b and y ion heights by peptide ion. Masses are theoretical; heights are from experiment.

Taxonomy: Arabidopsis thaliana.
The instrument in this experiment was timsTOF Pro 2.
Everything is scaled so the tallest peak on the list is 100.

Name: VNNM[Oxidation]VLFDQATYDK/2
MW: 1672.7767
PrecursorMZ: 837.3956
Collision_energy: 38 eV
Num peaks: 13
425.203 79 y(3)
475.197 77 b(4)
526.251 98 y(4)
574.265 73 b(5)
597.288 15 y(5)
687.349 66 b(6)
725.346 41 y(6)
834.418 74 b(7)
840.373 100 y(7)
987.442 92 y(8)
1077.503 75 b(9)
1100.526 42 y(9)
1199.594 25 y(10)

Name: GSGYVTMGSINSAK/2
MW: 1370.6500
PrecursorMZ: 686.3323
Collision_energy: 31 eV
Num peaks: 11
365.146 76 b(4)
464.214 67 b(5)
532.309 40 y(5)
565.262 79 b(6)
619.341 72 y(6)
676.362 85 y(7)
807.403 100 y(8)
908.451 50 y(9)
953.440 59 b(10)
1007.519 60 y(10)
1170.582 32 y(11)

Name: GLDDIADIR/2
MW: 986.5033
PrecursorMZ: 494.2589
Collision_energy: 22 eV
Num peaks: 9
288.203 100 y(2)
401.167 75 b(4)
403.230 18 y(3)
474.267 58 y(4)
514.251 34 b(5)
587.351 38 y(5)
702.378 62 y(6)
813.399 38 b(8)
817.405 63 y(7)